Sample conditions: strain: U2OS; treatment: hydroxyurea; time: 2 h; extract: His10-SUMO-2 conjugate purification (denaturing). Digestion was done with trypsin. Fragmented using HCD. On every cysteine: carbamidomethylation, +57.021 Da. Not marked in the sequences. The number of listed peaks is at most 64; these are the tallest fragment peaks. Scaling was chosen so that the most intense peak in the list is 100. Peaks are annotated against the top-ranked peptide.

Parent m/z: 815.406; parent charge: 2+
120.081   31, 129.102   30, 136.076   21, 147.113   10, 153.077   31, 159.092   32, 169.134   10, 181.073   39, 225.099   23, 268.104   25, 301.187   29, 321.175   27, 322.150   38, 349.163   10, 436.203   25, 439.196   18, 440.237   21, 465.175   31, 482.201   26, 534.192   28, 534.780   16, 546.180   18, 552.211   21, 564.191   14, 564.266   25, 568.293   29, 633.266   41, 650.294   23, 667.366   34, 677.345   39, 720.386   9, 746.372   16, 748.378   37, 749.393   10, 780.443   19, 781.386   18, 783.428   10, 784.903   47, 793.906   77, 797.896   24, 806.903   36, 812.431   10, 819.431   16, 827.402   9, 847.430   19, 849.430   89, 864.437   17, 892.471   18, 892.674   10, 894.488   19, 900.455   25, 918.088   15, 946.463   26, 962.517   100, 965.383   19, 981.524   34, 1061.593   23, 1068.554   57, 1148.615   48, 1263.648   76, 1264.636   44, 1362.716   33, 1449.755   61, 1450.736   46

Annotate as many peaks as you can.
y1 +K = 147.113, y3 +SS = 321.175, y4 +D = 436.203, y5 +Q = 564.266, y6 +L = 677.345, y7 +A = 748.378, y8 +T = 849.430, y9 +L = 962.517, y10 +V = 1061.593, y11 +S = 1148.615, y12 +D = 1263.648, y13 +V = 1362.716, y14 +S = 1449.755, b1 +[Carbamyl]-H = 181.073, b2 +S = 268.104, b4 +VD = 482.201, b7 +SVL = 781.386, y1-18 = 129.102, b3-18 = 349.163, b6-18 = 650.294, b8-18 = 864.437, a1 = 153.077, p-17^2+ = 806.903

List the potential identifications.
  [Carbamyl]-HSVDSVLTALQDSSK: very strong

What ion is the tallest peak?
Assignment for m/z 962.517: y9, i.e. the last 9 residues (LTALQDSSK), charge 1+.

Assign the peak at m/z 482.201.
At m/z 482.201 the ion is b4, which denotes the first 4 residues (HSVD), charge 1+.